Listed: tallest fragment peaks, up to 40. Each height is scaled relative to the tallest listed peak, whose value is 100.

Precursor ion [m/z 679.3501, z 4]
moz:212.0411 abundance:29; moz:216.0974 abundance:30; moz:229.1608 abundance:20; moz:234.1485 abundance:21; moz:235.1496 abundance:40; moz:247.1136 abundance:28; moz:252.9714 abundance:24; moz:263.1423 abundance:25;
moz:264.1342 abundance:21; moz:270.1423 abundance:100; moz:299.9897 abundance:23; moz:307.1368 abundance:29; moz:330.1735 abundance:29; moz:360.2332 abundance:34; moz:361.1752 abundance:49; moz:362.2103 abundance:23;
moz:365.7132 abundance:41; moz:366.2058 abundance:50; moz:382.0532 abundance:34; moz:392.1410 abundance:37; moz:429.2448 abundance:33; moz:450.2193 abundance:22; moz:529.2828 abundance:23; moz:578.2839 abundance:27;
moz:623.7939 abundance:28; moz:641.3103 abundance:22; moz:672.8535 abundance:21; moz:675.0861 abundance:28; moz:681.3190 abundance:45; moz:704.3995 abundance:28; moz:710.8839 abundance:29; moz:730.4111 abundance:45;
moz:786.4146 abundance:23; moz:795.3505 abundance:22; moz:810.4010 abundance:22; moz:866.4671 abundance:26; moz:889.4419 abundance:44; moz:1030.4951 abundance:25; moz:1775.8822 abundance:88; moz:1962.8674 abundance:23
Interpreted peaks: 234.1485 y2 +SK, 730.4111 y7, 365.7132 y7²⁺, 786.4146 y14²⁺, 1030.4951 b9, 330.1735 y3-H2O, 270.1423 b3-H2O, 641.3103 b6-H2O, 675.0861 precursor-NH3⁴⁺, 529.2828 int KDWV
Peptide matches:
  SSLEIELEELSPEKDWVPVVSNSK, probability 0.60
Precursor neutral mass: 2713.371 Da

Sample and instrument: Species sampled: Saccharomyces cerevisiae. Sample details: material: mitochondria. The protease here was trypsin. The experiment used impact II as its mass spectrometer. Fragment peaks have been charge-reduced to 1+ wherever their charge could be determined.